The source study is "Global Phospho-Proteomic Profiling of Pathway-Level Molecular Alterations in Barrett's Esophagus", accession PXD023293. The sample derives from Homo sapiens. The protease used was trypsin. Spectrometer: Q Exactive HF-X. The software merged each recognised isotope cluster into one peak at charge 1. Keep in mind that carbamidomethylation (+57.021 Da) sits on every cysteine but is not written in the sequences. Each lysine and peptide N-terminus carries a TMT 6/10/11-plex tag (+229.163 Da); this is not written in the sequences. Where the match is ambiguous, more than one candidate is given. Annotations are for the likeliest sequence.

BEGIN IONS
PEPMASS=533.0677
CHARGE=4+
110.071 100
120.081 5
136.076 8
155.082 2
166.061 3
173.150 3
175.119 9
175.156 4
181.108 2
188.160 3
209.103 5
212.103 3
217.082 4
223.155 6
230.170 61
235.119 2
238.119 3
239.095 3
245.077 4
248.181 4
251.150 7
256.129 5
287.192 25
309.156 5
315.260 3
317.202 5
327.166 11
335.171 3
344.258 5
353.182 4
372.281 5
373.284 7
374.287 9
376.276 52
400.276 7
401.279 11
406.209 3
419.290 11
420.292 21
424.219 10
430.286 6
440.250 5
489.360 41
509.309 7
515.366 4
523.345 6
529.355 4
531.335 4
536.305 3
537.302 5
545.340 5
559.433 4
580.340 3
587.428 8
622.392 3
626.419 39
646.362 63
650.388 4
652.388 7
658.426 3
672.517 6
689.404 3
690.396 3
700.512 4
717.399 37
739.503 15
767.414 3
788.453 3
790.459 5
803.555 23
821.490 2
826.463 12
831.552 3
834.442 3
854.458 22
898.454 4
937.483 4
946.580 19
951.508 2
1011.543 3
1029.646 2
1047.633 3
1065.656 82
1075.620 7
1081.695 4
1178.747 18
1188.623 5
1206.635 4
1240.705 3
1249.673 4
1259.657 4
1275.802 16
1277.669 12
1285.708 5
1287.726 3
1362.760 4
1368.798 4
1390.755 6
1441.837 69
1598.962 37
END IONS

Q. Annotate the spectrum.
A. 376.276: y(1); 489.360: y(2); 626.419: y(3); 739.503: y(4); 1081.695: y(8); 1178.747: y(9); 1275.802: y(10); 317.202: b(1); 430.286: b(2); 531.335: b(3); 646.362: b(4); 717.399: b(5); 854.458: b(6); 951.508: b(7); 1206.635: b(10); 1277.669: b(11); 1390.755: b(12); 1188.623: b(10)-H2O; 1259.657: b(11)-H2O; 689.404: a(5); 826.463: a(6); 1249.673: a(11); 1362.760: a(12); 155.082: PG internal; 181.108: AH-CO internal; 209.103: AH internal; 217.082: TD internal; 223.155: LH-CO internal; 235.119: HP internal; 238.119: PGT-H2O internal; 251.150: LH internal; 256.129: PGT internal; 327.166: PGTA internal; 353.182: PPGT internal; 424.219: PPGTA internal; 440.250: PGTAI internal; 537.302: PPGTAI internal; 110.071: immonium H; 230.170: cleaved tag

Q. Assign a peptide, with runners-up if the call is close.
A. {"SITDAHPPGTAILHIK": "99%"}

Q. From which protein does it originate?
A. Vacuolar protein sorting-associated protein 8 homolog (VPS8, Q8N3P4), residues 236 to 251.

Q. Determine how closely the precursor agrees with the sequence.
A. theoretical_mz=533.0675; error=+0.3 ppm.

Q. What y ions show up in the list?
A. y1, y2, y3, y4, y8, y9 and y10.